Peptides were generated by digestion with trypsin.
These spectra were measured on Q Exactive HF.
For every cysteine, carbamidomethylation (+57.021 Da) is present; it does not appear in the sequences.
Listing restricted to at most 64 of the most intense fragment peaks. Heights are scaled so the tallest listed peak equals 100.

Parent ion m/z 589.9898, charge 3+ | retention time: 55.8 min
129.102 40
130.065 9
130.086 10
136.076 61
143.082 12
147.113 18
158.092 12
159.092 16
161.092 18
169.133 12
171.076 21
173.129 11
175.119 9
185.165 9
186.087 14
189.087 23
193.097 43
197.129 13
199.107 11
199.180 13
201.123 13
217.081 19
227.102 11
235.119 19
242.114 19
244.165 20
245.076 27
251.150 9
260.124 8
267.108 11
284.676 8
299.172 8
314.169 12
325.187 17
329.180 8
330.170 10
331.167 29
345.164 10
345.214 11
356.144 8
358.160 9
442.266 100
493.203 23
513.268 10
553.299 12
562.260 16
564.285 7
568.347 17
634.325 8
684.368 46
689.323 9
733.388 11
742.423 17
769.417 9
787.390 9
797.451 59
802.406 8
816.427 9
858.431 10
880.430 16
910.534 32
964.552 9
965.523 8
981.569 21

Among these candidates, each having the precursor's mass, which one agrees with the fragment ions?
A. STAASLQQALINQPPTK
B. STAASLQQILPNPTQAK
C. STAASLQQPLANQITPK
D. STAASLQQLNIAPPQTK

Answer: A

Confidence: firm
Marked peaks:
- y1-H2O, 129.10
- y1-NH3, 130.09
- int AA, 143.08
- y1, 147.11
- a2, 161.09
- b2-H2O, 171.08
- int SL-CO, 173.13
- b2, 189.09
- int PT, 199.11
- int SL, 201.12
- b3-H2O, 242.11
- b3, 260.12
- int SLQ, 329.18
- y3, 345.21
- y4, 442.27
- b6-H2O, 513.27
- y5-NH3, 553.30
- y6, 684.37
- b8, 787.39
- y7, 797.45
- b9, 858.43
- y8, 910.53
- y9-NH3, 964.55
- y9, 981.57